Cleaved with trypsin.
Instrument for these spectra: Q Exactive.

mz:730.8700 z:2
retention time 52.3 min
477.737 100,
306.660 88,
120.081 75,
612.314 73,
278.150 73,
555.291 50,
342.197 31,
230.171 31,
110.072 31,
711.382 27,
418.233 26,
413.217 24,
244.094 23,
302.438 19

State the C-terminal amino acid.
L/I, that is, leucine or isoleucine.

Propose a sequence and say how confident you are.
(tmt)-GMHGVNEEVFL
Estimated probability: 99%

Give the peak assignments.
110.072 → imm. H
120.081 → imm. F
230.171 → whole tag
244.094 → internal NE
413.217 → b(6)²⁺
418.233 → b(2)
477.737 → b(7)²⁺
555.291 → b(3)
612.314 → b(4)
711.382 → b(5)

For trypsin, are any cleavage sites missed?
It has none.

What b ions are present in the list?
b2, b3, b4, b5, b6 and b7.

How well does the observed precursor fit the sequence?
That is an error of -5.3 ppm, since the calculated m/z is 730.8739.

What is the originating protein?
L-lactate dehydrogenase A chain (ldha, Q9PVK5), residues 280 to 290.